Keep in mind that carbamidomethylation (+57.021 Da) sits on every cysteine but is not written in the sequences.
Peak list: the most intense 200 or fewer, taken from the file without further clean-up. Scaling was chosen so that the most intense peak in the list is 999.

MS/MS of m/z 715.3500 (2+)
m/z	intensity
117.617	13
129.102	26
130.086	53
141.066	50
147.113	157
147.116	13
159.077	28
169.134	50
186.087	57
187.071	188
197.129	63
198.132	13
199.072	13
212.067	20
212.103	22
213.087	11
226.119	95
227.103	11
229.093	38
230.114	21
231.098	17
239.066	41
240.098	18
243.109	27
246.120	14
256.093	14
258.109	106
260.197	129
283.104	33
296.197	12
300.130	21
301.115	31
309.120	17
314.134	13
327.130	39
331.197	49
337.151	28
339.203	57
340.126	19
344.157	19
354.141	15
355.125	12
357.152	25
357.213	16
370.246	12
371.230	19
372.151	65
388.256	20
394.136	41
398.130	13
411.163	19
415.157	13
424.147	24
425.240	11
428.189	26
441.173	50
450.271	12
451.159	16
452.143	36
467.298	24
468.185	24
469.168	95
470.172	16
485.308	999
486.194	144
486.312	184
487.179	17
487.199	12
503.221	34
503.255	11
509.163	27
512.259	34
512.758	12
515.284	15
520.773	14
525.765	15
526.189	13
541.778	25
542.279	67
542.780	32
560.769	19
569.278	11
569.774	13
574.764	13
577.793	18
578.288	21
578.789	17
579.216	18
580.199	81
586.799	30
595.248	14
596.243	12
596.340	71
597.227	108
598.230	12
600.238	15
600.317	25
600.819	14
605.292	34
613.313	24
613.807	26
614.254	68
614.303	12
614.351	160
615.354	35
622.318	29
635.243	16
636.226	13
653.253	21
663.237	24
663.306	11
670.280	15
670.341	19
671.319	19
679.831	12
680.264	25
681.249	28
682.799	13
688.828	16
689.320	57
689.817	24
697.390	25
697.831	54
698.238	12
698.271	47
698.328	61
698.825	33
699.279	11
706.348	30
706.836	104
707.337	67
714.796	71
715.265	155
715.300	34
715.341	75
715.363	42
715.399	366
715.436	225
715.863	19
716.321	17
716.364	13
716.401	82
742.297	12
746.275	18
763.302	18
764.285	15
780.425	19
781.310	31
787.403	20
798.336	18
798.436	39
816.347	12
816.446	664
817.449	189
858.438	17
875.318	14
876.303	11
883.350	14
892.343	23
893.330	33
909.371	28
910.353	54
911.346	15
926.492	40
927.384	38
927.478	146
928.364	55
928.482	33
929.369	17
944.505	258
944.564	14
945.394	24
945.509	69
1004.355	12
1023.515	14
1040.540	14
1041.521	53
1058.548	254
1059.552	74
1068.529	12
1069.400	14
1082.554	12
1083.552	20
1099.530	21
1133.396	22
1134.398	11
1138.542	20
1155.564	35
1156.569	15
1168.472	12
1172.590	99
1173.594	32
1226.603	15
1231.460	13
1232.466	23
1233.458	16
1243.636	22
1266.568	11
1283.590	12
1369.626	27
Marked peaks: 129.102: y1-H2O, 130.086: y1-NH3, 147.113: y1, 159.077: a2, 186.087: internal-AN, 187.071: b2, 213.087: internal-TE-H2O, 226.119: internal-PQ, 227.103: internal-EP, 229.093: internal-NN, 230.114: a3, 231.098: internal-TE, 240.098: b3-H2O, 243.109: internal-NQ, 258.109: b3, 260.197: y2, 300.130: internal-ANN, 301.115: internal-DAN, 339.203: internal-PQL, 344.157: a4, 354.141: b4-H2O, 355.125: b4-NH3, 357.152: internal-NNQ, 370.246: y3-H2O, 371.230: y3-NH3, 372.151: b4, 388.256: y3, 415.157: internal-DANN, 428.189: internal-ANNQ, 467.298: y4-H2O, 468.185: b5-H2O, 469.168: b5-NH3, 470.172: b5-NH3 M+1, 485.308: y4, 486.194: b5, 486.312: y4 M+1, 487.199: b5 M+1, 520.773: y9-H2O^2, 577.793: y10-H2O^2, 578.288: y10-NH3^2, 578.789: y10-NH3^2 M+1, 586.799: y10^2, 596.243: b6-H2O, 596.340: y5-H2O, 597.227: b6-NH3, 598.230: b6-NH3 M+1, 613.313: y11-H2O^2, 613.807: y11-NH3^2, 614.254: b6, 614.303: y11-NH3^2 M+1, 614.351: y5, 615.354: y5 M+1, 622.318: y11^2, 671.319: y12-NH3^2, 679.831: y12^2, 697.390: y6-H2O, 698.271: b7-NH3, 699.279: b7-NH3 M+1, 706.348: p-H2O^2, 706.836: p-NH3^2, 707.337: p-NH3^2 M+1, 798.336: b8-H2O, 798.436: y7-H2O, 816.347: b8, 816.446: y7, 817.449: y7 M+1, 926.492: y8-H2O, 927.384: b9-H2O, 927.478: y8-NH3, 928.364: b9-NH3, 928.482: y8-NH3 M+1, 929.369: b9-NH3 M+1, 944.505: y8, 945.394: b9, 945.509: y8 M+1, 1040.540: y9-H2O, 1041.521: y9-NH3, 1058.548: y9, 1059.552: y9 M+1, 1155.564: y10-NH3, 1156.569: y10-NH3 M+1, 1172.590: y10, 1173.594: y10 M+1, 1226.603: y11-NH3, 1243.636: y11, 1266.568: b12-NH3, 1283.590: b12
Call: ADANNQTTEPQLK - 0.99
PTMs: none; Formula: C58H96N18O24; Calculated monoisotopic mass: 1428.6845 Da; Matched intensity: 63%; Bonds covered: 11 of 12; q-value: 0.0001; From protein: Neutrophil cytosol factor 2 (NCF2, P19878); Residues: 445-457; Species: Homo sapiens; Neutral mass: 1428.685 Da; Order taken from the database: none

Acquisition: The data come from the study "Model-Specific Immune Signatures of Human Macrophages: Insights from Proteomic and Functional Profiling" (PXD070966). The sample derives from Homo sapiens. Sample conditions: material: PBMC-derived macrophages; treatment: untreated; time: 48 h; medium: RPMI-1640 with 5% human serum and M-CSF. For digestion, trypsin was used. Spectra were recorded on Orbitrap Exploris 480 using HCD fragmentation.